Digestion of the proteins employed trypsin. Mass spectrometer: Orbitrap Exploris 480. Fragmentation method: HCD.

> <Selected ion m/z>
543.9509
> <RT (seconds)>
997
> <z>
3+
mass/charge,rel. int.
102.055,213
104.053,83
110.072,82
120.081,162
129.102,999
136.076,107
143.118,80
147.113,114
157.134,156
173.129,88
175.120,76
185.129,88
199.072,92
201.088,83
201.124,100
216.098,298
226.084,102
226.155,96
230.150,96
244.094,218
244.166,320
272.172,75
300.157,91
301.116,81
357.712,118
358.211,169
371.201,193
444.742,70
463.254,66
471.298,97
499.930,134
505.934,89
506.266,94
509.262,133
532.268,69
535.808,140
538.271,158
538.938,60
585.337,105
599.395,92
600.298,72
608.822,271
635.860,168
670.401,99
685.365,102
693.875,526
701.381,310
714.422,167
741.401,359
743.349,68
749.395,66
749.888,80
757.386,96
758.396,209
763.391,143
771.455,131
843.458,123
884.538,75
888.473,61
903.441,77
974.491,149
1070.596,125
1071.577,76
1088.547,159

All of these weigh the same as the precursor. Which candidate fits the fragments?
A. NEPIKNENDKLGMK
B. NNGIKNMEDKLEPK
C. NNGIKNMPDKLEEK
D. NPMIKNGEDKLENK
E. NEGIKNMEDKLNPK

Answer: E
Ion matches (b and y): 4 for A, 4 for B, 3 for C, 2 for D and 15 for E.

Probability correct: 99%
Peak annotations: {"imm. E": 102.06, "imm. M": 104.05, "y1-H2O": 129.10, "y1": 147.11, "a2": 216.10, "b2-H2O": 226.08, "y2-H2O": 226.16, "b2": 244.09, "y2": 244.17, "int. EGI": 300.16, "b3": 301.12, "y6++": 357.71, "y3": 358.21, "y4": 471.30, "y13+++": 505.93, "y13+++ isotope": 506.27, "precursor-NH3+++": 538.27, "y5": 599.40, "y10++": 608.82, "y12-NH3++": 685.37, "y12++": 693.88, "y6": 714.42, "y13-H2O++": 749.40, "y13-NH3++": 749.89, "y13++": 758.40, "y7": 843.46, "y8": 974.49, "y9": 1088.55}
Probable second peptide in the scan: TKMTVGELTGNKVPR, 3+, precursor 544.31. Ions: y1 175.12, b2 230.15, y2 272.17, y6 670.40, y7 771.46, y8 884.54, y10 1070.60